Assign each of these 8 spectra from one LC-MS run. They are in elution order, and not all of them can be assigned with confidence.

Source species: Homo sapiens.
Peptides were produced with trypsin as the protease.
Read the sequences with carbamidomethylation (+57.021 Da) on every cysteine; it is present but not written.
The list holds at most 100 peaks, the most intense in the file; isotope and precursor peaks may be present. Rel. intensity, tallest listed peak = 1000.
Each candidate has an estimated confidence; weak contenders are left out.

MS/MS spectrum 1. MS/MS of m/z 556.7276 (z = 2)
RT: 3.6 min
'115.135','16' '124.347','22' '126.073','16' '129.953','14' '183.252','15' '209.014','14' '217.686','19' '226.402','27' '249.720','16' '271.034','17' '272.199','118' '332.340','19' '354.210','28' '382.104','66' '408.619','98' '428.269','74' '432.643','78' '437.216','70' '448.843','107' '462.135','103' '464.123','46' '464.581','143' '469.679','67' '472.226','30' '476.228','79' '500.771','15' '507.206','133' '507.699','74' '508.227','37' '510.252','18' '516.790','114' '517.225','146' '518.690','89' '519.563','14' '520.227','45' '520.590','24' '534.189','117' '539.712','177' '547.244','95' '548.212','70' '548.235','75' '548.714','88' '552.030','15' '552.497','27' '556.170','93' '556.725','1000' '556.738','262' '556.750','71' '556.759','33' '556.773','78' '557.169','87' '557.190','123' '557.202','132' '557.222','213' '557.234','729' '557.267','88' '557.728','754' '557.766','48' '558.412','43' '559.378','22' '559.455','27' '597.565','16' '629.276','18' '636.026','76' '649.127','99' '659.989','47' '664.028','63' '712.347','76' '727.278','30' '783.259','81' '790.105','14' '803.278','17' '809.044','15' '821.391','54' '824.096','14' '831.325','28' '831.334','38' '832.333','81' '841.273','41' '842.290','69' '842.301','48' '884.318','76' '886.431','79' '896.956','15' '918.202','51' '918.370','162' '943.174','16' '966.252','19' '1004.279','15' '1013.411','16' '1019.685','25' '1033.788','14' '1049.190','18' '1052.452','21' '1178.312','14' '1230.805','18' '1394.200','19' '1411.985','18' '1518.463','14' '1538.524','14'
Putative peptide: GHSCY[Phospho]RPR
Match confidence: 90%
PTMs: phosphorylation on Y5; Mass error: +2.1 ppm; Backbone bonds with an ion: 5 of 7; Measured neutral mass: 1111.441 Da
Assigned peaks: 428.269 -> y3, 469.679 -> b7^2, 548.212 -> parent-17^2, 548.714 -> parent-17^2 isotope, 556.725 -> parent^2, 831.334 -> y5, 841.273 -> b6, 918.370 -> y6

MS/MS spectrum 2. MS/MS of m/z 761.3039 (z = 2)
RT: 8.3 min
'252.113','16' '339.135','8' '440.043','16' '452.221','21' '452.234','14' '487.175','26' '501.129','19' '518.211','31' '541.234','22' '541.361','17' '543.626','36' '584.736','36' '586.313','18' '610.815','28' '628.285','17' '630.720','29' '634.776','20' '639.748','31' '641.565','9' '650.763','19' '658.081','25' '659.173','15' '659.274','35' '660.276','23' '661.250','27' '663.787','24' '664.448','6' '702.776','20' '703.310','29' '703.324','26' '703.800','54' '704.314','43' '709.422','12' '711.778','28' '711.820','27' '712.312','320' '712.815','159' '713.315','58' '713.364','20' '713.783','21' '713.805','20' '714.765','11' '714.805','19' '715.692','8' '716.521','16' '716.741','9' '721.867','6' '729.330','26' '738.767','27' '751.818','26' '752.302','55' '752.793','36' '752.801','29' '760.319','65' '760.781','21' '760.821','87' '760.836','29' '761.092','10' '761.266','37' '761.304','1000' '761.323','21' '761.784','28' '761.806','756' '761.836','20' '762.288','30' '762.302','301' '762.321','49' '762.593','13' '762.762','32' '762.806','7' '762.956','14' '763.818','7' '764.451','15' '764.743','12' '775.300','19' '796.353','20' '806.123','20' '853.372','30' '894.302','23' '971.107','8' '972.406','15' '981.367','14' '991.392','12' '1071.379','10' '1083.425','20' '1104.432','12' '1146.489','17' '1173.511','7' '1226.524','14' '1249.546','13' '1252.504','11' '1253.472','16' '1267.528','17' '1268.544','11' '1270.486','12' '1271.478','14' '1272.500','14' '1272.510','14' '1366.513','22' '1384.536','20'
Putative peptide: HNSTTSSTSS[Phospho]GGYR
Match confidence: 25%
Competing matches: HNSTTSS[Phospho]TSSGGYR (confidence 20%); HNSTTSSTS[Phospho]SGGYR (confidence 15%); HNSTTSSTSSGGY[Phospho]R (confidence 10%); anything else (confidence 30%)
Measured neutral mass: 1520.593 Da
Assigned peaks (first sequence): 252.113 -> b2, 339.135 -> b3, 452.221 -> y4, 541.234 -> b5, 712.312 -> parent-98^2, 712.815 -> parent-98^2 isotope, 713.315 -> parent-98^2 2nd isotope, 752.302 -> parent-18^2, 752.793 -> parent-17^2, 752.801 -> parent-18^2 isotope, 761.304 -> parent^2, 761.806 -> parent^2 isotope, 762.302 -> parent^2 2nd isotope, 796.353 -> y8-98, 972.406 -> b10-98, 981.367 -> y9, 1252.504 -> y12-18, 1253.472 -> y12-17, 1270.486 -> y12, 1271.478 -> y12 isotope, 1366.513 -> y13-18, 1384.536 -> y13

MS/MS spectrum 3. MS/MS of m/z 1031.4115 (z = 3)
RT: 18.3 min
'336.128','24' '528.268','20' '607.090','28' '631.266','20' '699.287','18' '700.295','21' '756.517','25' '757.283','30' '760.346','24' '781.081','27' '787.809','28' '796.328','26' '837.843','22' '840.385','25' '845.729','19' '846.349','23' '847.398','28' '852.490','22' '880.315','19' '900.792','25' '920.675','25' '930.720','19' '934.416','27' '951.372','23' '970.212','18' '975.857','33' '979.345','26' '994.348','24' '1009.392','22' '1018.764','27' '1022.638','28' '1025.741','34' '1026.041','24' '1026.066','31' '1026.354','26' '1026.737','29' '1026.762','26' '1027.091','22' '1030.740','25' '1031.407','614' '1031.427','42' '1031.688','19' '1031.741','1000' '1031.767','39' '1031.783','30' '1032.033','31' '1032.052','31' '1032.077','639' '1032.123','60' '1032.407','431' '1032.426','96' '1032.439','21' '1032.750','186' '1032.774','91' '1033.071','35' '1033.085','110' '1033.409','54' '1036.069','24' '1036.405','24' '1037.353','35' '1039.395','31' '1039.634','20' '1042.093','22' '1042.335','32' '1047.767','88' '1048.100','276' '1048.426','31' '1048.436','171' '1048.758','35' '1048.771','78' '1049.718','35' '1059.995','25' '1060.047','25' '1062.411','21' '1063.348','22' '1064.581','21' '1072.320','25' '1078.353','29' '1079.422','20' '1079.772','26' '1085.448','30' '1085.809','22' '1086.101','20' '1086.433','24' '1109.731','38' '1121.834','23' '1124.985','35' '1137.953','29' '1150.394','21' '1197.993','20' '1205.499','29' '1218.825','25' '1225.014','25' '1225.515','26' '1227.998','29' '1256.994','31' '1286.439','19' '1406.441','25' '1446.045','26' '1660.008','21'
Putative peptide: SGGNSY[Phospho]GSGGASYNPGSHGGYGGGSGGGSSYQGK
Match confidence: 55%
Competing matches: anything else (confidence 45%)
Measured neutral mass: 3091.213 Da
Assigned peaks: 631.266 -> y14^2, 840.385 -> y9, 1025.741 -> parent-17^3, 1026.066 -> parent-17^3 isotope, 1026.354 -> b22^2, 1446.045 -> y31^2

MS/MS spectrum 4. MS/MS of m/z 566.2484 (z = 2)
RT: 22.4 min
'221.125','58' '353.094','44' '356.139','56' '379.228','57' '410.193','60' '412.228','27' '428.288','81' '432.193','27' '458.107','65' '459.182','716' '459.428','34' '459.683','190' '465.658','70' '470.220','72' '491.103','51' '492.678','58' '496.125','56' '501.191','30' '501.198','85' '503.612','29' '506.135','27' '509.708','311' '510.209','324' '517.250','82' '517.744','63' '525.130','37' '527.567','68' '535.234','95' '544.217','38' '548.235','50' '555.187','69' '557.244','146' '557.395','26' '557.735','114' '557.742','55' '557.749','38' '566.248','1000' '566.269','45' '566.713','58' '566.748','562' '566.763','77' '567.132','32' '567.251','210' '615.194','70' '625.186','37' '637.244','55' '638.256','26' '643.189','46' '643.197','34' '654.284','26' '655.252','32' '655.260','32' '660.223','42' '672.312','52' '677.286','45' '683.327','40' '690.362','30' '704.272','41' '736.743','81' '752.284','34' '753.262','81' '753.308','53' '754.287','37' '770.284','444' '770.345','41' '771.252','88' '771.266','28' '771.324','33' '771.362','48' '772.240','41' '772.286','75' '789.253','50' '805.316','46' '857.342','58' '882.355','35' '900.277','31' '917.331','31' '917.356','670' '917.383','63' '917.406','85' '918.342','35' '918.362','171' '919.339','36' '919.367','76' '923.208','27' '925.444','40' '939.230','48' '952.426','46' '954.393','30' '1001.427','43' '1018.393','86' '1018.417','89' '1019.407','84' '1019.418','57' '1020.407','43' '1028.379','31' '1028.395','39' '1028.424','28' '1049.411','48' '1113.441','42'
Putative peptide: LTFDY[Phospho]HQK
Match confidence: 99%
PTMs: phosphorylation on Y5; Mass error: +2.2 ppm; Backbone bonds with an ion: 5 of 7; Measured neutral mass: 1130.482 Da
Assigned peaks: 412.228 -> y3, 459.182 -> y6^2, 459.683 -> y6^2 isotope, 496.125 -> int(DY[Phospho]H), 501.191 -> y7-17^2, 506.135 -> int(FDY[Phospho]), 509.708 -> y7^2, 510.209 -> y7^2 isotope, 517.250 -> parent-98^2, 557.244 -> parent-18^2, 557.735 -> parent-17^2, 557.742 -> parent-18^2 isotope, 566.248 -> parent^2, 566.748 -> parent^2 isotope, 567.251 -> parent^2 2nd isotope, 643.189 -> int(FDY[Phospho]H), 655.260 -> y4, 752.284 -> y5-18, 753.262 -> y5-17, 770.284 -> y5, 917.356 -> y6, 1018.393 -> y7

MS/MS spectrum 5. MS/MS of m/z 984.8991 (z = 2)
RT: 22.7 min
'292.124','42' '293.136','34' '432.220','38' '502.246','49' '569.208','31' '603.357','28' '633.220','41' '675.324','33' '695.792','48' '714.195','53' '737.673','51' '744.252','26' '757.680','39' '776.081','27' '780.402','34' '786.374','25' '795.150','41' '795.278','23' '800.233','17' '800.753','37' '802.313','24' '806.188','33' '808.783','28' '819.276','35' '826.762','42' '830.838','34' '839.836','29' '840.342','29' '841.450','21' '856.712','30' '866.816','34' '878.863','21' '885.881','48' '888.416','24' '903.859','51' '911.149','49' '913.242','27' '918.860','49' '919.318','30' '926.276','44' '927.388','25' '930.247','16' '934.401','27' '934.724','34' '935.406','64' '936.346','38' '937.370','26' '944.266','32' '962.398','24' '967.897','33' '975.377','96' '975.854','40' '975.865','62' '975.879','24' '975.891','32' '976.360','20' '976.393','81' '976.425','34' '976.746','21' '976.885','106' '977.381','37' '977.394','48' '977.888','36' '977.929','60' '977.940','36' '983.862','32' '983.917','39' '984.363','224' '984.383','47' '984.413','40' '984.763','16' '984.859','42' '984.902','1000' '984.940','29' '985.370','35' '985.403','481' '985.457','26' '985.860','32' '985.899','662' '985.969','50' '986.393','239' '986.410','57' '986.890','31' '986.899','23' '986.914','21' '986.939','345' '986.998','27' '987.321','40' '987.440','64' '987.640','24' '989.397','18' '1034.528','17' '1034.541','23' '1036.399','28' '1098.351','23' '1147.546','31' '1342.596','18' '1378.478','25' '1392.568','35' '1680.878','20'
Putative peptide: YQTGEY[Phospho]LTEQEDEQR
Match confidence: 75%
Competing matches: YQTGEYLT[Phospho]EQEDEQR (confidence 10%); anything else (confidence 15%)
Measured neutral mass: 1967.784 Da
Assigned peaks (first sequence): 292.124 -> b2, 432.220 -> y3, 695.792 -> y10^2, 830.838 -> y13-17^2, 975.891 -> parent-18^2, 976.393 -> parent-17^2, 984.902 -> parent^2, 985.403 -> parent^2 isotope, 985.899 -> parent^2 2nd isotope, 986.393 -> parent^2 3rd isotope, 1036.399 -> b8

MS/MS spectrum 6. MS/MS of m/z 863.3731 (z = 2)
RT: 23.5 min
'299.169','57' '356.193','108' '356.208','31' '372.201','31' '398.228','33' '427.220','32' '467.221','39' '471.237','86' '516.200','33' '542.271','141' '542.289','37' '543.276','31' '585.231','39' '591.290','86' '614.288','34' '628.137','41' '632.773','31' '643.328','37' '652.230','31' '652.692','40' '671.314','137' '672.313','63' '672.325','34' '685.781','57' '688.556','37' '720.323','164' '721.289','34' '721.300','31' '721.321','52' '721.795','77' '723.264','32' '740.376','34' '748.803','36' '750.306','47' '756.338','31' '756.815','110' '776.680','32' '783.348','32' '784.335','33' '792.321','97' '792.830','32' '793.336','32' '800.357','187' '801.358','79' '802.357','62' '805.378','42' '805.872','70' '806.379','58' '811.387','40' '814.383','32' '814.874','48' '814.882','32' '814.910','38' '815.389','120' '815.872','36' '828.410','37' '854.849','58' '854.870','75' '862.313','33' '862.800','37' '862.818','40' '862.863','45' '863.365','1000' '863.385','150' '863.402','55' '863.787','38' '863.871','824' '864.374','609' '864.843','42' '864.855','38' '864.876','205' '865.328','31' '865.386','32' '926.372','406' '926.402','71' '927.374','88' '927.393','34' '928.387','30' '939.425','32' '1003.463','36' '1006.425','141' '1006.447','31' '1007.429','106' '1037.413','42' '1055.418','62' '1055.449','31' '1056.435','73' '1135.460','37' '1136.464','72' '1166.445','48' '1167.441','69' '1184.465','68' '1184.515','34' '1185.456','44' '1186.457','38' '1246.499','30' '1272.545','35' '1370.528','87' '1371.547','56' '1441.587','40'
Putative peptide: AAAAAWEEPSS[Phospho]GNGTAR
Match confidence: 35%
Competing matches: AAAAAWEEPS[Phospho]SGNGTAR (confidence 30%); AAAAAWEEPSSGNGT[Phospho]AR (confidence 25%)
Measured neutral mass: 1724.732 Da
Assigned peaks (first sequence): 356.193 -> b5, 542.271 -> b6, 543.276 -> b6 isotope, 671.314 -> b7, 672.313 -> b7 isotope, 685.781 -> y12^2, 721.289 -> y13^2, 756.815 -> y14^2, 792.321 -> y15^2, 792.830 -> y15^2 isotope, 793.336 -> y15^2 2nd isotope, 800.357 -> b8, 801.358 -> b8 isotope, 802.357 -> b8 2nd isotope, 814.383 -> parent-98^2, 814.882 -> parent-98^2 isotope, 828.410 -> y9-98, 854.849 -> parent-17^2, 863.365 -> parent^2, 926.372 -> y9, 927.374 -> y9 isotope, 1037.413 -> y10-18, 1055.418 -> y10, 1166.445 -> y11-18, 1167.441 -> y11-17, 1184.465 -> y11, 1272.545 -> y12-98, 1370.528 -> y12, 1441.587 -> y13

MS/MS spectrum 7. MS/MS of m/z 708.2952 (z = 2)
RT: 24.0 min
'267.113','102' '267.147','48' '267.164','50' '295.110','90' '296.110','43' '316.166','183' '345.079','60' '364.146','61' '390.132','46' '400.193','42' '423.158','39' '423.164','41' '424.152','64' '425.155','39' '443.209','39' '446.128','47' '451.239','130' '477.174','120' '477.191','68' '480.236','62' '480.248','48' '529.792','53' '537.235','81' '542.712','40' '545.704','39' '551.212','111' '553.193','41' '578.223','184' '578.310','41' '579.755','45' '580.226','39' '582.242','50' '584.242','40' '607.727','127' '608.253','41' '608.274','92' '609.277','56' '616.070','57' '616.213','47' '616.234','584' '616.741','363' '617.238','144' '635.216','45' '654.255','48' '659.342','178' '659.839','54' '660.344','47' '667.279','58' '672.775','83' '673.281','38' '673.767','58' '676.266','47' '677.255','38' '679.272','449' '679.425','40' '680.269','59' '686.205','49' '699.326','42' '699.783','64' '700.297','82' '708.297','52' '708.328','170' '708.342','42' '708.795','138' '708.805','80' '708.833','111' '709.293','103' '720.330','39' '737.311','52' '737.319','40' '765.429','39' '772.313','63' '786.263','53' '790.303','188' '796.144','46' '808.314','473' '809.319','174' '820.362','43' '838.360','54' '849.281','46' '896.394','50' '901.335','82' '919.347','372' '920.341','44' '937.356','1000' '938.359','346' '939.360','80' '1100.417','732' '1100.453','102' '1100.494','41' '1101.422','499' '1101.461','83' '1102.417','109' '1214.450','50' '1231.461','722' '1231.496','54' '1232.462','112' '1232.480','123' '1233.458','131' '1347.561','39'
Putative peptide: AIMYEETTY[Phospho]SK
Match confidence: 99%
PTMs: phosphorylation on Y9; Mass error: +2.2 ppm; Backbone bonds with an ion: 8 of 10; Measured neutral mass: 1414.576 Da
Assigned peaks: 295.110 -> int(MY), 316.166 -> b3, 424.152 -> int(MYE), 425.155 -> int(MYE) isotope, 477.174 -> y3, 537.235 -> int(IMYE), 553.193 -> int(MYEE), 578.223 -> y4, 607.727 -> y9-17^2, 608.274 -> b5, 609.277 -> b5 isotope, 616.234 -> y9^2, 616.741 -> y9^2 isotope, 617.238 -> y9^2 2nd isotope, 672.775 -> y10^2, 673.281 -> y10^2 isotope, 679.272 -> y5, 680.269 -> y5 isotope, 699.783 -> parent-17^2, 708.297 -> parent^2, 737.319 -> b6, 790.303 -> y6-18, 808.314 -> y6, 809.319 -> y6 isotope, 820.362 -> b7-18, 838.360 -> b7, 919.347 -> y7-18, 937.356 -> y7, 938.359 -> y7 isotope, 939.360 -> y7 2nd isotope, 1100.417 -> y8, 1101.422 -> y8 isotope, 1102.417 -> y8 2nd isotope, 1231.461 -> y9, 1232.462 -> y9 isotope, 1233.458 -> y9 2nd isotope

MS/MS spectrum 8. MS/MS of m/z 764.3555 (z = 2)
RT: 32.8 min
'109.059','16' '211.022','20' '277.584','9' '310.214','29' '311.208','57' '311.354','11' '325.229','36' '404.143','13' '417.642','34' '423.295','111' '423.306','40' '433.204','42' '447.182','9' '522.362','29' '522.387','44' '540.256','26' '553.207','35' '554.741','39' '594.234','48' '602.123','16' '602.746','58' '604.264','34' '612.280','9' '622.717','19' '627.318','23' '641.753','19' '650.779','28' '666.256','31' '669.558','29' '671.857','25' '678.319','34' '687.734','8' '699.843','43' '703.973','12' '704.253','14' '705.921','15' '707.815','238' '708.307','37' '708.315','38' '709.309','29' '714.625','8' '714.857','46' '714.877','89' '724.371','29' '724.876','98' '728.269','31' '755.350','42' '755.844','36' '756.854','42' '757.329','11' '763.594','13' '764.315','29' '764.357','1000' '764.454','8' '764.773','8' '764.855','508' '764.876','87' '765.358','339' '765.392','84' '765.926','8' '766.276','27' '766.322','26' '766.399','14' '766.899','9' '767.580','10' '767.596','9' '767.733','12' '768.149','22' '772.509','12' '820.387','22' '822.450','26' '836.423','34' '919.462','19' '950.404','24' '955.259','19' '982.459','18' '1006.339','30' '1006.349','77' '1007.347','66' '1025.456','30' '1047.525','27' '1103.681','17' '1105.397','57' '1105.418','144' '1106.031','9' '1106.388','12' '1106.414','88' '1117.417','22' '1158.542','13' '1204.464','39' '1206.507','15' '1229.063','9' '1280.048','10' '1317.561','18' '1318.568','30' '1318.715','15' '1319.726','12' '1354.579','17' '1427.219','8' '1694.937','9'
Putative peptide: IPLVVY[Phospho]GCQNER
Match confidence: 99%
PTMs: phosphorylation on Y6; Mass error: +0.8 ppm; Backbone bonds with an ion: 6 of 11; Measured neutral mass: 1526.696 Da
Assigned peaks: 310.214 -> int(PLV), 423.295 -> b4, 522.362 -> b5, 553.207 -> y8^2, 594.234 -> y9-17^2, 602.746 -> y9^2, 650.779 -> y10-17^2, 707.815 -> y11^2, 708.315 -> y11^2 isotope, 755.350 -> parent-18^2, 764.357 -> parent^2, 764.855 -> parent^2 isotope, 765.358 -> parent^2 2nd isotope, 982.459 -> b8, 1006.349 -> y7, 1007.347 -> y7 isotope, 1105.418 -> y8, 1106.414 -> y8 isotope, 1204.464 -> y9, 1317.561 -> y10